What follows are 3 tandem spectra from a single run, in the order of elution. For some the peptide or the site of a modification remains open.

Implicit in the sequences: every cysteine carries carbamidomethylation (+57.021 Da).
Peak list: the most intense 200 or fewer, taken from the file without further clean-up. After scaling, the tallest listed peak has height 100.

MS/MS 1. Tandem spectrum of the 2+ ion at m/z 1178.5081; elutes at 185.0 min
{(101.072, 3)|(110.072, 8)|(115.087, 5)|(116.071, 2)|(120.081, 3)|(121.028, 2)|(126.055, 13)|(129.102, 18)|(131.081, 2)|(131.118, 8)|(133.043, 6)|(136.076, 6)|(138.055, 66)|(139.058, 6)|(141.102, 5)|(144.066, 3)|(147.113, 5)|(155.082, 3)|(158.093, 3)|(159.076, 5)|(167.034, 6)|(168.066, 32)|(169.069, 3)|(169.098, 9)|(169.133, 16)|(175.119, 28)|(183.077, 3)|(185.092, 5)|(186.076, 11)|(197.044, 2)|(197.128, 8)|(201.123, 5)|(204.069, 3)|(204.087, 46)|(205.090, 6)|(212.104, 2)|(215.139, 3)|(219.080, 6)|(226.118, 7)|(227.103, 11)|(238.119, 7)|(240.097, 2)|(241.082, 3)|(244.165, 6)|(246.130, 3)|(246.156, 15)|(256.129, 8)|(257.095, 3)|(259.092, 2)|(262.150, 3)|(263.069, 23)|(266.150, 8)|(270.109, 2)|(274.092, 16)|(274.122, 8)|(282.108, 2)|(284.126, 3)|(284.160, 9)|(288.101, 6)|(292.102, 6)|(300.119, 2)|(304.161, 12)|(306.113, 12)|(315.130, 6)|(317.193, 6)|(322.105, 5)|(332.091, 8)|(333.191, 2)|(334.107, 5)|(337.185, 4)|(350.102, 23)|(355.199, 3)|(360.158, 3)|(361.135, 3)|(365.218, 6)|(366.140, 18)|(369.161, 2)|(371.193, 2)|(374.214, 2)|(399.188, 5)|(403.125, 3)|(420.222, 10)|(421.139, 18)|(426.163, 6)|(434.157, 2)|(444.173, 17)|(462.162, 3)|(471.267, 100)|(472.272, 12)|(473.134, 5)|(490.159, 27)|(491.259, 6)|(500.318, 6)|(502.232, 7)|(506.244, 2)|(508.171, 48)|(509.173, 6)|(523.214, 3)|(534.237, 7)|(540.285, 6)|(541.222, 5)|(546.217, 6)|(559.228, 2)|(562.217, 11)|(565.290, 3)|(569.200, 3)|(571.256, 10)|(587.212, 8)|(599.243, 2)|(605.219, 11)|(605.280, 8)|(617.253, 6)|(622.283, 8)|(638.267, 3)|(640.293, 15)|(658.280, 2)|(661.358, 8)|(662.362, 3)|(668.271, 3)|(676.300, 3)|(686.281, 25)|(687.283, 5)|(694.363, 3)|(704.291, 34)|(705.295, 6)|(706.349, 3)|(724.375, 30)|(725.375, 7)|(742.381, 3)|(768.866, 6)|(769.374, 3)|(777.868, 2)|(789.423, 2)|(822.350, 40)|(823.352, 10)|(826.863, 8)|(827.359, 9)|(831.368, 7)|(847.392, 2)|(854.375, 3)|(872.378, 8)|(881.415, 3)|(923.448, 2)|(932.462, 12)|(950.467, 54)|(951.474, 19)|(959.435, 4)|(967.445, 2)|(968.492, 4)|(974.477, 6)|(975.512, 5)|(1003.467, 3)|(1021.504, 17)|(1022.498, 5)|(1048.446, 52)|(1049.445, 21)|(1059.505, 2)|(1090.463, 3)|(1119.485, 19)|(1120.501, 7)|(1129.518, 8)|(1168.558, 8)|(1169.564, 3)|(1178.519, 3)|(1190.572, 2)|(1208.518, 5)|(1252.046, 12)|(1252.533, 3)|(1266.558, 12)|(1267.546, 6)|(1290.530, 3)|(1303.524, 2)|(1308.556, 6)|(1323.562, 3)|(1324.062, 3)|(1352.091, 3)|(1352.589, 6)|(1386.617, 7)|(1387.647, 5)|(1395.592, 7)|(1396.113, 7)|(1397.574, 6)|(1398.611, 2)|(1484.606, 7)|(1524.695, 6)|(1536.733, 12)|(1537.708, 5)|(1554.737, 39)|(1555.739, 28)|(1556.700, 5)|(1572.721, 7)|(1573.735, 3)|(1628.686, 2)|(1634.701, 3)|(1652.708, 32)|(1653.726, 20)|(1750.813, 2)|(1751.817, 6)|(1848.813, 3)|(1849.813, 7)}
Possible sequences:
* SAM(ox)DSPVPASMFAPEPSS(ph)PGAAR (very likely)
Modifications: oxidation on M3 and phosphorylation on S18; Organism: Homo sapiens; Order not shown by the fragments: S1-A2, P8-A9, P14-E15, P16-S17
Fragment matches:
m/z 120.081: imm F
m/z 131.081: a(2)
m/z 141.102: PA-CO internal
m/z 155.082: PG internal
m/z 158.093: y(1)-NH3
m/z 159.076: b(2)
m/z 169.098: PA internal
m/z 169.133: PV-CO internal
m/z 175.119: y(1)
m/z 185.092: SP internal
m/z 197.128: PV internal
m/z 219.080: AM(ox) internal
m/z 226.118: PGA internal
m/z 227.103: PE internal
m/z 238.119: PAS-H2O internal
m/z 246.156: y(2)
m/z 256.129: PAS internal
m/z 263.069: M(ox)D internal
m/z 266.150: SPV-H2O internal
m/z 282.108: DSP-H2O internal
m/z 284.160: SPV internal
m/z 288.101: b(3)-H2O
m/z 300.119: DSP internal
m/z 306.113: b(3)
m/z 317.193: y(3)
m/z 332.091: M(ox)DS-H2O internal
m/z 334.107: AM(ox)D internal
m/z 350.102: M(ox)DS internal
m/z 355.199: VPAS internal
m/z 365.218: PVPA internal
m/z 374.214: y(4)
m/z 399.188: DSPV internal
m/z 403.125: b(4)-H2O
m/z 421.139: b(4)
m/z 444.173: b(5)-CH4SO
m/z 471.267: y(5)
m/z 472.272: y(5) 13C
m/z 490.159: b(5)-H2O
m/z 508.171: b(5)
m/z 509.173: b(5) 13C
m/z 534.237: PASMF internal
m/z 540.285: y(6)-H3PO4
m/z 541.222: b(6)-CH4SO
m/z 587.212: b(6)-H2O
m/z 605.219: b(6)
m/z 638.267: y(6)
m/z 640.293: b(7)-CH4SO
m/z 676.300: a(7)
m/z 686.281: b(7)-H2O
m/z 687.283: b(7)-H2O 13C
m/z 704.291: b(7)
m/z 705.295: b(7) 13C
m/z 724.375: y(8)-H3PO4
m/z 725.375: y(8)-H3PO4 13C
m/z 777.868: y(16)-H3PO4 2+
m/z 822.350: y(8)
m/z 823.352: y(8) 13C
m/z 826.863: y(16) 2+
m/z 827.359: y(16) 2+ 13C
m/z 854.375: b(9)-H2O
m/z 872.378: b(9)
m/z 950.467: y(10)-H3PO4
m/z 951.474: y(10)-H3PO4 13C
m/z 959.435: y(19)-H2O 2+
m/z 1021.504: y(11)-H3PO4
m/z 1048.446: y(10)
m/z 1049.445: y(10) 13C
m/z 1090.463: b(11)
m/z 1119.485: y(11)
m/z 1129.518: p-H3PO4 2+
m/z 1168.558: y(12)-H3PO4
m/z 1169.564: y(12)-H3PO4 13C
m/z 1266.558: y(12)
m/z 1290.530: b(13)-H2O
m/z 1308.556: b(13)
m/z 1397.574: y(13)
m/z 1484.606: y(14)
m/z 1554.737: y(16)-H3PO4
m/z 1555.739: y(16)-H3PO4 13C
m/z 1634.701: y(16)-H2O
m/z 1652.708: y(16)
m/z 1653.726: y(16) 13C
m/z 1848.813: y(18)

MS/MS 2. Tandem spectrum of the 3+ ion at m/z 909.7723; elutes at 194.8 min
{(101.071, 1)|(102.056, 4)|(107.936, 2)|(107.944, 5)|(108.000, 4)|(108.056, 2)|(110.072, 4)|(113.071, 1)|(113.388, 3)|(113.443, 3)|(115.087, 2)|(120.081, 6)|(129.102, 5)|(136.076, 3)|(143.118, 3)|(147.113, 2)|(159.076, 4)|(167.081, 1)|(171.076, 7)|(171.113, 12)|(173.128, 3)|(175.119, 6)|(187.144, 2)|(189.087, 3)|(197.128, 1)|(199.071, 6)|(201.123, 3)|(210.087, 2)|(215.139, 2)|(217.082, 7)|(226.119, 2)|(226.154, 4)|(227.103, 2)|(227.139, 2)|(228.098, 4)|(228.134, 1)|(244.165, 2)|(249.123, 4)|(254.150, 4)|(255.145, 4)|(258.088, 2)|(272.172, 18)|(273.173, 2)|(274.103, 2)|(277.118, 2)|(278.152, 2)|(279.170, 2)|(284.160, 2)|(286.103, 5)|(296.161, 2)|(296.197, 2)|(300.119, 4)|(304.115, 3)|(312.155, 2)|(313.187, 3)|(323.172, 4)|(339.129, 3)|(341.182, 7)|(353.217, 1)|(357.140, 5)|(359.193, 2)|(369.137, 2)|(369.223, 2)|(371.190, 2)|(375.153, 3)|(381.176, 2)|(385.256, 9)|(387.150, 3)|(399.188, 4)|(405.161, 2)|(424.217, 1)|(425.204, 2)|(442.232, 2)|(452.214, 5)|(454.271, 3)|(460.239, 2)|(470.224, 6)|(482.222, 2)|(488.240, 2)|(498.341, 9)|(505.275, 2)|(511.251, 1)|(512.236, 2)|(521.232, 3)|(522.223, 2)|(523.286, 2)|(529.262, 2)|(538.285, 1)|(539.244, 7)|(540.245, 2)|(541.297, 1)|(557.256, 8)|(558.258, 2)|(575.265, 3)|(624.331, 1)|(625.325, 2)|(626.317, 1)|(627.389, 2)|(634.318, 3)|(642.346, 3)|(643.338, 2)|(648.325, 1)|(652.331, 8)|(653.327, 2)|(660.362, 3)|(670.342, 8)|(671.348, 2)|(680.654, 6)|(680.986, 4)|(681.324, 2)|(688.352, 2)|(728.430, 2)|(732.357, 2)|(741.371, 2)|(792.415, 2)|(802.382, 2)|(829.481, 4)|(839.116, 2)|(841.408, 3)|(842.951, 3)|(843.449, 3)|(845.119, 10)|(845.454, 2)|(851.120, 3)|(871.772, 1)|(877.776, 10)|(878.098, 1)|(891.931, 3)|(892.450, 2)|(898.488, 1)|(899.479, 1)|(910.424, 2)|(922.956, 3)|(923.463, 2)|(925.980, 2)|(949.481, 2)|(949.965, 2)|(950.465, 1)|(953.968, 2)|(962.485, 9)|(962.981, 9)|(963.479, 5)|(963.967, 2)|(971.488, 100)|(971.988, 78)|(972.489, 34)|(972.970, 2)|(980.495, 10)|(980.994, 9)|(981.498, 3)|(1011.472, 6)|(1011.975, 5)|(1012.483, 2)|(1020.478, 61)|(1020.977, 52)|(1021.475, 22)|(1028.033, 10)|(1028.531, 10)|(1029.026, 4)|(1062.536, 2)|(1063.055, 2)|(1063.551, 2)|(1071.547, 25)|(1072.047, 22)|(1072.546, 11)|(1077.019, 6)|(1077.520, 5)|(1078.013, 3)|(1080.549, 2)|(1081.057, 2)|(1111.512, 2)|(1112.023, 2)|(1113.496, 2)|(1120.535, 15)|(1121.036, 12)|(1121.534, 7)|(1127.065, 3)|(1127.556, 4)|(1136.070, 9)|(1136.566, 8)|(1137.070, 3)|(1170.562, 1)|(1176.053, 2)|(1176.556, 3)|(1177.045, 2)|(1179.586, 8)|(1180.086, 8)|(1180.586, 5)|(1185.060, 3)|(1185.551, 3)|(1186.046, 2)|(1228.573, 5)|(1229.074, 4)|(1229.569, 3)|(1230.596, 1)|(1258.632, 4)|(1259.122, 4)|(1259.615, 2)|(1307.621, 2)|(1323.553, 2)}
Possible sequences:
* LGTSESLPCTAEELSRS(ph)TTELLPR (toss-up)
* LGTSESLPCTAEELS(ph)RSTTELLPR (long shot)
* LGTSESLPCTAEELSRST(ph)TELLPR (long shot)
* LGTSESLPCTAEELSRSTT(ph)ELLPR (long shot)
Organism: Homo sapiens
Fragment matches (first sequence):
m/z 102.056: imm E
m/z 143.118: a(2)
m/z 159.076: GT internal
m/z 171.076: TS-H2O internal
m/z 171.113: b(2)
m/z 173.128: SL-CO internal
m/z 175.119: y(1)
m/z 189.087: TS internal
m/z 199.071: SE-H2O internal
m/z 201.123: SL internal
m/z 217.082: SE internal
m/z 244.165: a(3)
m/z 254.150: b(3)-H2O
m/z 255.145: y(2)-NH3
m/z 272.172: y(2)
m/z 273.173: y(2) 13C
m/z 286.103: SES-H2O internal
m/z 304.115: SES internal
m/z 341.182: b(4)-H2O
m/z 359.193: b(4)
m/z 375.153: GTSE internal
m/z 385.256: y(3)
m/z 405.161: TSES internal
m/z 460.239: a(5)
m/z 470.224: b(5)-H2O
m/z 488.240: b(5)
m/z 498.341: y(4)
m/z 557.256: b(6)-H2O
m/z 558.258: b(6)-H2O 13C
m/z 575.265: b(6)
m/z 627.389: y(5)
m/z 670.342: b(7)-H2O
m/z 671.348: b(7)-H2O 13C
m/z 688.352: b(7)
m/z 728.430: y(6)
m/z 732.357: y(12)-H2O 2+
m/z 741.371: y(12) 2+
m/z 792.415: y(14)-H3PO4 2+
m/z 829.481: y(7)
m/z 841.408: y(14) 2+
m/z 842.951: y(15)-H3PO4 2+
m/z 843.449: y(15)-H3PO4 2+ 13C
m/z 891.931: y(15) 2+
m/z 898.488: y(8)-H3PO4
m/z 922.956: y(16)-H3PO4 2+
m/z 923.463: y(16)-H3PO4 2+ 13C
m/z 971.488: y(17)-H3PO4 2+
m/z 971.988: y(17)-H3PO4 2+ 13C
m/z 972.489: y(17)-H3PO4 2+ 13C2
m/z 1011.472: y(17)-H2O 2+
m/z 1011.975: y(17)-H2O 2+ 13C
m/z 1012.483: y(17)-H2O 2+ 13C2
m/z 1020.478: y(17) 2+
m/z 1020.977: y(17) 2+ 13C
m/z 1021.475: y(17) 2+ 13C2
m/z 1028.033: y(18)-H3PO4 2+
m/z 1028.531: y(18)-H3PO4 2+ 13C
m/z 1029.026: y(18)-H3PO4 2+ 13C2
m/z 1071.547: y(19)-H3PO4 2+
m/z 1072.047: y(19)-H3PO4 2+ 13C
m/z 1072.546: y(19)-H3PO4 2+ 13C2
m/z 1077.019: y(18) 2+
m/z 1077.520: y(18) 2+ 13C
m/z 1078.013: y(18) 2+ 13C2
m/z 1120.535: y(19) 2+
m/z 1121.036: y(19) 2+ 13C
m/z 1121.534: y(19) 2+ 13C2
m/z 1136.070: y(20)-H3PO4 2+
m/z 1136.566: y(20)-H3PO4 2+ 13C
m/z 1137.070: y(20)-H3PO4 2+ 13C2
m/z 1176.053: y(20)-H2O 2+
m/z 1176.556: y(20)-NH3 2+
m/z 1179.586: b(22)-H3PO4 2+
m/z 1180.086: b(22)-H3PO4 2+ 13C
m/z 1180.586: b(22)-H3PO4 2+ 13C2
m/z 1185.060: y(20) 2+
m/z 1185.551: y(20) 2+ 13C
m/z 1186.046: y(20) 2+ 13C2
m/z 1228.573: b(22) 2+
m/z 1229.074: b(22) 2+ 13C
m/z 1229.569: b(22) 2+ 13C2
m/z 1258.632: y(23)-H3PO4 2+
m/z 1307.621: y(23) 2+

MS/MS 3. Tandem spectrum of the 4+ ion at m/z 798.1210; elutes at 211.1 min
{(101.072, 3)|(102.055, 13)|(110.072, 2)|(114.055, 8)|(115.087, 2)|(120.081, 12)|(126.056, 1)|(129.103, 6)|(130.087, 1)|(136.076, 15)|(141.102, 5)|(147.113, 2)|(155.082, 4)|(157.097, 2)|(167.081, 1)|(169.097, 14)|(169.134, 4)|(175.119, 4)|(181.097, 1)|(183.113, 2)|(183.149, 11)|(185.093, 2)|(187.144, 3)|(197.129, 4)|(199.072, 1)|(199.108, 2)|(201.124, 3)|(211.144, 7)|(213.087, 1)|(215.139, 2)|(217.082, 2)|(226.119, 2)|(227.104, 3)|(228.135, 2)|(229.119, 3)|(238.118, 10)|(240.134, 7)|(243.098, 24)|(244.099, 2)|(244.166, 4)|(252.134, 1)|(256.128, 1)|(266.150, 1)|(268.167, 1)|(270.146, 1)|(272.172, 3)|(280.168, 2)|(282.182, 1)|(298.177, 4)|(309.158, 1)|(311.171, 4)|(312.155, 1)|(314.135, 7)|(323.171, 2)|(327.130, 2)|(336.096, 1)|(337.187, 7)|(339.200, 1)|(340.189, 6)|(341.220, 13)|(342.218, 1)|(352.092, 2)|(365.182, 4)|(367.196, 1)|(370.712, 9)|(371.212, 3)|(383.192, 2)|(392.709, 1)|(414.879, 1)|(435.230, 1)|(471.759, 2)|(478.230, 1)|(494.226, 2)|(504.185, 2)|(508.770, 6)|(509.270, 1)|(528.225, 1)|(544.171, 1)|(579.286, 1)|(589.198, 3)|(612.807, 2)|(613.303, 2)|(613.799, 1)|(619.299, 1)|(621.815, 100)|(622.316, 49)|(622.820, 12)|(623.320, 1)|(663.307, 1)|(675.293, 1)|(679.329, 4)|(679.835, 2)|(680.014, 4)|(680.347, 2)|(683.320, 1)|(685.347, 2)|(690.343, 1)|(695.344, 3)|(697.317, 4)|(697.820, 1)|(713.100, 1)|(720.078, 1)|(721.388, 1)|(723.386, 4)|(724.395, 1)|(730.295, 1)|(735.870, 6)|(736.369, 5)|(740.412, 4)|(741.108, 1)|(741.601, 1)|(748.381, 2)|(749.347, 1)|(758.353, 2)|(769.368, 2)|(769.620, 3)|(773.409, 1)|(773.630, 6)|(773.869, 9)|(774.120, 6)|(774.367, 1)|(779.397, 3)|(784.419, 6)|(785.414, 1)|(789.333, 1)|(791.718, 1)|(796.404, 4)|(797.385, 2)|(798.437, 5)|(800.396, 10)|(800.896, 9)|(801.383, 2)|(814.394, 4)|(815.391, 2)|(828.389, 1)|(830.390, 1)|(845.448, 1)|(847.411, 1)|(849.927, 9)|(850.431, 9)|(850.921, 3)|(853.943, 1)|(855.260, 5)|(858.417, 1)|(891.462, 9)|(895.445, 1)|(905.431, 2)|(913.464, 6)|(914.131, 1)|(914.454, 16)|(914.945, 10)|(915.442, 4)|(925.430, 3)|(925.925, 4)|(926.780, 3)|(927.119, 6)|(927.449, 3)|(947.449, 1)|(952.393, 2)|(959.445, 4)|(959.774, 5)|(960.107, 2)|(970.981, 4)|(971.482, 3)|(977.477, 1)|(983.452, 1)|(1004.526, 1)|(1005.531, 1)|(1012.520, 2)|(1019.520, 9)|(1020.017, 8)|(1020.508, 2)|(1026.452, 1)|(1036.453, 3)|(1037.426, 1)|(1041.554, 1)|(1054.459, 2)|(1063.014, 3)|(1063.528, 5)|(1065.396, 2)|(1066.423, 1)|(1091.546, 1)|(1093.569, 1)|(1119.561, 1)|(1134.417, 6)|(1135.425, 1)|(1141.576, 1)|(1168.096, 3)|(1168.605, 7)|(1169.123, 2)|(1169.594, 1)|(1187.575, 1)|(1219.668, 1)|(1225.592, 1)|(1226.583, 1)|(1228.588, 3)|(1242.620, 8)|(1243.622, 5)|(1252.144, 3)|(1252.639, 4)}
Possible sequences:
* AEAPAS(ph)PAPLS(ph)PLEVELDPEFEPQSRPR (very likely)
Modifications: phosphorylation on S6 and phosphorylation on S11; Order not shown by the fragments: A1-S11, P19-E20, P23-R26
Fragment matches:
m/z 101.072: imm Q
m/z 102.055: imm E
m/z 120.081: imm F
m/z 141.102: AP-CO internal
m/z 169.097: AP internal
m/z 175.119: y(1)
m/z 183.149: PL-CO internal
m/z 185.093: DP-CO internal
m/z 199.108: PE-CO internal
m/z 201.124: EV-CO internal
m/z 211.144: PL internal
m/z 213.087: DP internal
m/z 226.119: PQ internal
m/z 227.104: PE internal
m/z 229.119: EV internal
m/z 240.134: APA internal
m/z 266.150: PAP internal
m/z 272.172: y(2)
m/z 282.182: APL internal
m/z 336.096: PAS(ph) internal
m/z 340.189: PLE internal
m/z 370.712: y(6) 2+
m/z 371.212: y(6) 2+ 13C
m/z 414.879: y(10) 3+
m/z 435.230: y(7) 2+
m/z 504.185: PAS(ph)PA internal
m/z 508.770: y(8) 2+
m/z 509.270: y(8) 2+ 13C
m/z 589.198: b(6)-H2O
m/z 612.807: y(10)-H2O 2+
m/z 613.303: y(10)-H2O 2+ 13C
m/z 613.799: y(10)-H2O 2+ 13C2
m/z 621.815: y(10) 2+
m/z 622.316: y(10) 2+ 13C
m/z 622.820: y(10) 2+ 13C2
m/z 623.320: y(10) 2+ 13C3
m/z 679.329: y(11) 2+
m/z 679.835: y(11) 2+ 13C
m/z 680.014: y(17) 3+
m/z 680.347: y(17) 3+ 13C
m/z 723.386: y(6)-NH3
m/z 724.395: y(6)-NH3 13C
m/z 735.870: y(12) 2+
m/z 736.369: y(12) 2+ 13C
m/z 740.412: y(6)
m/z 773.630: p-H3PO4 4+
m/z 800.396: y(13) 2+
m/z 800.896: y(13) 2+ 13C
m/z 849.927: y(14) 2+
m/z 850.431: y(14) 2+ 13C
m/z 914.454: y(15) 2+
m/z 970.981: y(16) 2+
m/z 971.482: y(16) 2+ 13C
m/z 1019.520: y(17) 2+
m/z 1020.017: y(17) 2+ 13C
m/z 1054.459: b(11)-H3PO4
m/z 1134.417: b(11)-H2O
m/z 1135.425: b(11)-H2O 13C
m/z 1225.592: y(10)-NH3
m/z 1242.620: y(10)
m/z 1243.622: y(10) 13C

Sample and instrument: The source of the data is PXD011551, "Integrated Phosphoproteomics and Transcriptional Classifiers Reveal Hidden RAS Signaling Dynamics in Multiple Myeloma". This one is from Homo sapiens. Phosphoproteomics of human multiple myeloma cell lines to study RAS-related signaling. Here two lines, MM.1S and AMO-1, are profiled in three biological replicates each, label-free. Cells lysed in guanidine HCl, trypsin digested, desalted on C18, phosphopeptides enriched by Fe3+-IMAC; nanoLC 3.5 h gradient on C18, Q Exactive Plus, data-dependent HCD, label-free. Proteolytic enzyme: trypsin. Mass spectrometer: Q Exactive Plus. Fragmentation method: HCD.